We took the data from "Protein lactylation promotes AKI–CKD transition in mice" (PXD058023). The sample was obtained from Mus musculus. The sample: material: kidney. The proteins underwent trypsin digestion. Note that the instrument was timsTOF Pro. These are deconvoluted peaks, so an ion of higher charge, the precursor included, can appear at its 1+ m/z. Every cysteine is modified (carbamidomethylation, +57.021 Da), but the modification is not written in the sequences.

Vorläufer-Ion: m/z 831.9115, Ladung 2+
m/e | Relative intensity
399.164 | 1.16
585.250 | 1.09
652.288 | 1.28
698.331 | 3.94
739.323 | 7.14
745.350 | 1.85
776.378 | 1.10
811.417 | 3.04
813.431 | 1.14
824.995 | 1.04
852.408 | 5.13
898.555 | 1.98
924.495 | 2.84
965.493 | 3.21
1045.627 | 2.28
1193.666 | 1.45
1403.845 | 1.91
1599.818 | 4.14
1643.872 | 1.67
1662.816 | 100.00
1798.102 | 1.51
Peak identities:
- y5, 652.288
- y6, 739.323
- y7, 852.408
- y8, 965.493
- b5, 698.331
- b6, 811.417
- b7, 924.495
- p, 1662.816
Match: LPDWWLISVACM[Oxidation]R
Match confidence: 0.90
PTMs: oxidation on M12
Elemental formula: C76H115N19O19S2
Calculated mass: 1661.8058 Da
Mass error: +1.6 ppm
Intensity explained: 85%
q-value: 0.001
Protein match: Acyl-coenzyme A synthetase ACSM5, mitochondrial (Acsm5, Q8BGA8)
Residues: 124-136
Precursor neutral mass: 1661.808 Da